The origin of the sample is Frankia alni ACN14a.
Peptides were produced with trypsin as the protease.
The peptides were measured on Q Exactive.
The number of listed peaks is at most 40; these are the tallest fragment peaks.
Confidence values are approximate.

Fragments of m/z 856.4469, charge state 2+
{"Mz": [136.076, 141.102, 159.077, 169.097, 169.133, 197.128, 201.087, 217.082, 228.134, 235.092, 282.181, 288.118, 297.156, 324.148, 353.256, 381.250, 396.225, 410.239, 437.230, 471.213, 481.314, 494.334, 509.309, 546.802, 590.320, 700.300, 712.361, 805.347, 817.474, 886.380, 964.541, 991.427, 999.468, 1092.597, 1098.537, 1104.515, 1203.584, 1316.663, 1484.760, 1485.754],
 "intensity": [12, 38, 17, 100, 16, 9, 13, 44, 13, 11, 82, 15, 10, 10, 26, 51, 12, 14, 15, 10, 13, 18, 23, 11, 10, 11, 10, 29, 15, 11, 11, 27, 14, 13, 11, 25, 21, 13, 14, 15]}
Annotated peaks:
- 235.092: y2 +ES
- 805.347: y7
- 991.427: y8 +W
- 1104.515: y9 +I
- 1203.584: y10 +V
- 1316.663: y11 +L
- 1484.760: y13 +PA
- 228.134: b3 +AGV
- 396.225: b5 +PA
- 509.309: b6 +L
- 217.082: y2-H2O
- 288.118: y3-H2O
- 481.314: a6
- 282.181: internal-PAL
- 381.250: internal-VPAL
- 437.230: internal-IWH
- 471.213: internal-WHF
- 494.334: internal-PALVI
- 1485.754: y13 13C
Proposed sequence: AGVPALVIWHFQSAES
ID confidence: very likely, 90%
Other contenders: -
Mass error: +3.7 ppm | Order not shown by the fragments: A1-V3, P4-A5, H10-A14, E15-S16